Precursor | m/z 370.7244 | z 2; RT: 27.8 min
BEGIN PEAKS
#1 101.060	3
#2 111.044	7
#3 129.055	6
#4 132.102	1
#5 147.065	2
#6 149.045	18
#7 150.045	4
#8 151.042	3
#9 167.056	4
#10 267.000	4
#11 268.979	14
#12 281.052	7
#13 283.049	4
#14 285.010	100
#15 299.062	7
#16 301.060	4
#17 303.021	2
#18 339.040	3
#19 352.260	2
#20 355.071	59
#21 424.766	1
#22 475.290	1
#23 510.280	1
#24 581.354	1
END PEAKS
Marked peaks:
132.10: y1
510.28: b6
Matches:
1) RPAGGAVL, probability 0.90
Formula: C32H57N11O9
Precursor mass error: +0.2 ppm
Share of listed intensity explained: 1%
Bonds covered: 2 of 7
Source protein: Protein rogdi homolog (ROGDI, Q9GZN7)
Residues: 218-225
Order taken from the database: R1-A6

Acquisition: Organism(s): Homo sapiens. Sample conditions: clinical group: metastatic ovarian cancer; extract: HLA class I immunopeptidome. The experiment did not involve protease digestion of the sample. Spectra were acquired by HCD fragmentation; the instrument was Orbitrap Eclipse.